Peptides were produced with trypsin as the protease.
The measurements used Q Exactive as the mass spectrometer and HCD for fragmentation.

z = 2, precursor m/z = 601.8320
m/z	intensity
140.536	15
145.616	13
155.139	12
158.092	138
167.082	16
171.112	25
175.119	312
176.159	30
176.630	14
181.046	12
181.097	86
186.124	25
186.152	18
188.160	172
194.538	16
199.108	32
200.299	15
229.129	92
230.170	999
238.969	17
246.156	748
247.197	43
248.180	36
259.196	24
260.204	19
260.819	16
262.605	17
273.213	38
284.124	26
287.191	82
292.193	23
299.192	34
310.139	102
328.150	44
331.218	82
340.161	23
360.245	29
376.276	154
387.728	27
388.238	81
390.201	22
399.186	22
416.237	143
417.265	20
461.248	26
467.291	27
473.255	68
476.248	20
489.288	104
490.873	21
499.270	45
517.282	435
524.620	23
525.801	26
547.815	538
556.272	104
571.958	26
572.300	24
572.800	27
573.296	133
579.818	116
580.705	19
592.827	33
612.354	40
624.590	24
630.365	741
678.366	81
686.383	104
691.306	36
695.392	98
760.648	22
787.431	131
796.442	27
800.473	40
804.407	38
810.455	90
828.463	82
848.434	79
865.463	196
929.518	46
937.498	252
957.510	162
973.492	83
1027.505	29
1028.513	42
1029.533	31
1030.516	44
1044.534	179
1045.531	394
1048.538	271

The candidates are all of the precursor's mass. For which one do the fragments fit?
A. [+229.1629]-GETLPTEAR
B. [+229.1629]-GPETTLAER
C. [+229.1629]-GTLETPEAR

Selected: A, [+229.1629]-GETLPTEAR. Counting the matched b and y ions gives 12 for A, 3 for B and 8 for C.

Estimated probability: 99%
Assignments:
| m/z | ion |
|---|---|
| 158.09 | y1-NH3+ |
| 171.11 | internal PT-CO |
| 175.12 | y1+ |
| 181.10 | internal PT-H2O |
| 199.11 | internal PT |
| 229.13 | y2-NH3+ |
| 230.17 | cleaved tag |
| 246.16 | y2+ |
| 259.20 | a1+ |
| 287.19 | b1+ |
| 310.14 | internal PTE-H2O |
| 328.15 | internal PTE |
| 388.24 | a2+ |
| 399.19 | internal PTEA |
| 416.24 | b2+ |
| 476.25 | y4+ |
| 489.29 | a3+ |
| 499.27 | b3-H2O+ |
| 517.28 | b3+ |
| 556.27 | y5-NH3+ |
| 573.30 | y5+ |
| 592.83 | precursor-H2O++ |
| 612.35 | b4-H2O+ |
| 630.37 | b4+ |
| 686.38 | y6+ |
| 787.43 | y7+ |
| 800.47 | a6+ |
| 810.46 | b6-H2O+ |
| 828.46 | b6+ |
| 929.52 | a7+ |
| 957.51 | b7+ |